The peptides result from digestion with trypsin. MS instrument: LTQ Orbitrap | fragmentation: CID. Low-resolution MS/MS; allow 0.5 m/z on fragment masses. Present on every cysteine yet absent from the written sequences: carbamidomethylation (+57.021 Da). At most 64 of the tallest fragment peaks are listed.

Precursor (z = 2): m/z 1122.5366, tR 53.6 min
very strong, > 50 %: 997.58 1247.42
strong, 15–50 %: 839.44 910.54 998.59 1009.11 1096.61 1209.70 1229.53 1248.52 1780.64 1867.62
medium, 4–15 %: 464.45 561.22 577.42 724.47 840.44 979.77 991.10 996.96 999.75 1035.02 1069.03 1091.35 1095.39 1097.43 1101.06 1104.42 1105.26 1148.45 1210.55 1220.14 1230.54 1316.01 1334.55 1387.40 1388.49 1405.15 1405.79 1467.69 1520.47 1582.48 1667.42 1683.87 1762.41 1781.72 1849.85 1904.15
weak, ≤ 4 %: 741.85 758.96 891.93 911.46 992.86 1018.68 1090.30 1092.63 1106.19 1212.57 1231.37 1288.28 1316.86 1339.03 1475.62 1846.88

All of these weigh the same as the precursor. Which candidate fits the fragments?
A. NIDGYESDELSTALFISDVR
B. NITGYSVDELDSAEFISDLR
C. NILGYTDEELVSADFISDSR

Candidate C, NILGYTDEELVSADFISDSR. Totals of matched b and y ions: 1 for A, 3 for B and 25 for C.

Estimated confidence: 0.99
Fragment assignments:
m/z 577.42: y5
m/z 724.47: y6
m/z 839.44: y7
m/z 910.54: y8
m/z 997.58: y9
m/z 1096.61: y10
m/z 1209.70: y11
m/z 1467.69: y13
m/z 1683.87: y15
m/z 1846.88: y16
m/z 1009.11: y18²⁺
m/z 561.22: b5
m/z 1148.45: b10
m/z 1247.42: b11
m/z 1334.55: b12
m/z 1405.79: b13
m/z 1520.47: b14
m/z 1780.64: b16
m/z 1867.62: b17
m/z 1229.53: b11-H2O
m/z 1849.85: b17-H2O
m/z 840.44: y7 13C
m/z 911.46: y8 13C
m/z 998.59: y9 13C
m/z 1097.43: y10 13C
m/z 1210.55: y11 13C
m/z 1248.52: b11 13C
m/z 1781.72: b16 13C